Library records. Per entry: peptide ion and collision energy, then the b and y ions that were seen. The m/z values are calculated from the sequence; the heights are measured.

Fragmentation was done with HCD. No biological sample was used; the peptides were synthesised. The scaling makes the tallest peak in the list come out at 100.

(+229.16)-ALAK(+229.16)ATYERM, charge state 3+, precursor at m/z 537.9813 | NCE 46
150.06 : 23 y1
301.21 : 100 b1
306.16 : 63 y2
414.29 : 72 b2
421.80 : 98 b4++
457.32 : 99 b5++
485.33 : 50 b3
507.84 : 94 b6++
589.37 : 27 b7++
598.27 : 10 y4
599.83 : 8 y8++
653.89 : 27 b8++
656.37 : 11 y9++
699.31 : 16 y5
770.35 : 30 y6
1198.65 : 8 y8

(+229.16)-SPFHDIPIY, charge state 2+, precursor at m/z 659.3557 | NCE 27
182.08 : 1 y1
295.17 : 2 y2
317.20 : 1 b1
349.69 : 2 b4++
392.22 : 56 y3
407.21 : 44 b5++
463.75 : 45 b6++
505.30 : 3 y4
512.28 : 24 b7++
561.32 : 3 b3
568.82 : 25 b8++
698.38 : 5 b4
813.41 : 45 b5
926.49 : 100 b6

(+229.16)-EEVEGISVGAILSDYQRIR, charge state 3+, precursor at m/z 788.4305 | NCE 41
175.12 : 40 y1
288.20 : 8 y2
359.21 : 25 b1
368.22 : 61 y5++
425.73 : 3 y6++
444.30 : 3 y3
469.25 : 6 y7++
488.26 : 39 b2
525.79 : 9 y8++
587.32 : 37 b3
617.85 : 4 y10++
646.36 : 5 y11++
716.37 : 38 b4
735.43 : 25 y5
739.41 : 4 y13++
773.39 : 100 b5
824.46 : 11 y15++
850.45 : 3 y6
886.47 : 36 b6
888.98 : 3 y16++
937.48 : 11 y7
938.52 : 11 y17++
973.50 : 29 b7
1003.04 : 3 y18++
1038.54 : 5 b17++
1050.57 : 8 y8
1129.59 : 12 b9
1200.63 : 9 b10
1291.71 : 6 y11

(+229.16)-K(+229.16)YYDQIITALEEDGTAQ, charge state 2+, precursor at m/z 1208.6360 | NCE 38
147.08 : 39 y1
218.11 : 34 y2
319.16 : 2 y3
376.18 : 2 y4
491.21 : 2 y5
587.43 : 45 b1
742.43 : 100 b8++
750.49 : 18 b2
777.95 : 57 b9++
834.49 : 18 b10++
899.01 : 14 b11++
913.55 : 11 b3
963.53 : 5 b12++
1021.05 : 7 b13++
1028.58 : 80 b4
1156.64 : 64 b5
1269.72 : 43 b6
1382.81 : 25 b7
1483.86 : 7 b8
1554.89 : 7 b9
1667.98 : 2 b10

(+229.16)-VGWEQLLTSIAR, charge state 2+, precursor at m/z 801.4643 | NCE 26
175.12 : 44 y1
246.16 : 5 y2
329.24 : 100 b1
386.26 : 17 b2
446.27 : 8 y4
547.32 : 16 y5
572.34 : 22 b3
660.40 : 13 y6
701.38 : 40 b4
829.44 : 19 b5
901.55 : 39 y8
942.52 : 21 b6
1030.59 : 27 y9
1055.61 : 23 b7
1156.66 : 13 b8
1216.67 : 16 y10
1273.69 : 99 y11
1356.77 : 12 b10

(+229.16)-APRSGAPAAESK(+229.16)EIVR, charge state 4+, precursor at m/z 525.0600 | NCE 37
175.12 : 100 y1
274.19 : 8 y2
277.68 : 20 b3++
301.21 : 18 b1
321.20 : 3 b4++
385.23 : 15 b6++
387.27 : 16 y3
433.76 : 3 b7++
443.60 : 23 y10+++
469.27 : 21 b8++
480.81 : 23 y6++
504.79 : 12 b9++
527.98 : 19 b12+++
545.33 : 7 y7++
569.31 : 21 b10++
570.99 : 90 b13+++
580.85 : 22 y8++
599.68 : 16 y15+++
608.68 : 40 b14+++
616.36 : 37 y9++
641.71 : 42 b15+++
664.89 : 69 y10++
728.92 : 10 y12++
772.44 : 13 y13++

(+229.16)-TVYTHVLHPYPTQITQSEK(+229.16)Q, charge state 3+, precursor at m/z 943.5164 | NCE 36
147.08 : 7 y1
331.22 : 15 b1
416.23 : 100 b5++
430.29 : 20 b2
465.77 : 60 b6++
504.33 : 29 y2
522.31 : 33 b7++
590.84 : 23 b8++
593.35 : 24 b3
633.38 : 14 y3
639.36 : 7 b9++
694.40 : 66 b4
694.88 : 5 y10++
720.41 : 33 y4
720.90 : 9 b10++
776.41 : 4 y11++
824.94 : 4 y12++
831.46 : 84 b5
848.47 : 24 y5
930.52 : 68 b6
949.52 : 40 y6
950.01 : 3 y14++
1043.61 : 60 b7
1062.60 : 17 y7
1180.67 : 13 b8
1190.66 : 9 y8
1388.76 : 34 y10
1648.87 : 7 y12

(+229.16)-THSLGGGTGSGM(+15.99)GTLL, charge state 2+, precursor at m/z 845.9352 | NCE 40
132.10 : 3 y1
245.19 : 14 y2
331.22 : 49 b1
468.28 : 71 b2
470.76 : 24 b8++
499.27 : 38 b9++
542.78 : 19 b10++
555.31 : 100 b3
571.29 : 34 b11++
644.81 : 6 b12++
668.39 : 59 b4
725.41 : 42 b5
782.44 : 40 b6
839.46 : 42 b7
940.50 : 16 b8
997.53 : 18 b9
1084.56 : 10 b10
1141.58 : 17 b11

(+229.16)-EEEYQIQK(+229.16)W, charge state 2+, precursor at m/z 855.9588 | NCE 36
359.21 : 57 b1
488.26 : 56 b2
562.36 : 59 y2
617.30 : 84 b3
690.41 : 46 y3
753.91 : 26 b8++
780.36 : 52 b4
803.50 : 27 y4
908.42 : 100 b5
931.56 : 14 y5
1021.50 : 37 b6
1094.62 : 14 y6
1149.56 : 28 b7
1223.66 : 8 y7
1352.70 : 11 y8

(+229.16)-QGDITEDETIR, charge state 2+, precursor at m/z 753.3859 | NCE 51
175.12 : 87 y1
288.20 : 9 y2
358.23 : 20 b1
389.25 : 10 y3
415.25 : 9 b2
518.29 : 17 y4
530.28 : 100 b3
633.32 : 4 y5
643.36 : 14 b4
744.41 : 6 b5
762.36 : 1 y6
873.45 : 3 b6
976.49 : 2 y8
988.48 : 7 b7
1117.52 : 1 b8

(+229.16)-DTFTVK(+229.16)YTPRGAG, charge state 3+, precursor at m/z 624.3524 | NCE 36
147.08 : 8 y2
204.10 : 6 y3
345.20 : 94 b1
360.20 : 2 y4
446.24 : 27 b2
457.25 : 51 y5
539.81 : 22 y8++
558.30 : 22 y6
575.85 : 100 b6++
589.35 : 21 y9++
593.31 : 31 b3
639.87 : 17 y10++
657.38 : 56 b7++
694.36 : 35 b4
707.90 : 73 b8++
713.41 : 14 y11++
721.36 : 29 y7
756.43 : 8 b9++
763.93 : 48 y12++
793.43 : 14 b5
1078.62 : 6 y8
1278.74 : 3 y10

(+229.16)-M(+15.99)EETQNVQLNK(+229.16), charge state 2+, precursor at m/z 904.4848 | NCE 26
376.28 : 80 y1
377.21 : 44 b1
490.32 : 98 y2
506.25 : 33 b2
603.40 : 71 y3
635.29 : 44 b3
731.46 : 100 y4
736.34 : 21 b4
830.53 : 36 y5
944.57 : 48 y6
978.44 : 36 b6
1072.63 : 35 y7
1077.51 : 52 b7
1173.68 : 59 y8
1205.57 : 48 b8
1302.72 : 38 y9
1318.65 : 42 b9
1431.76 : 41 y10
1432.69 : 41 b10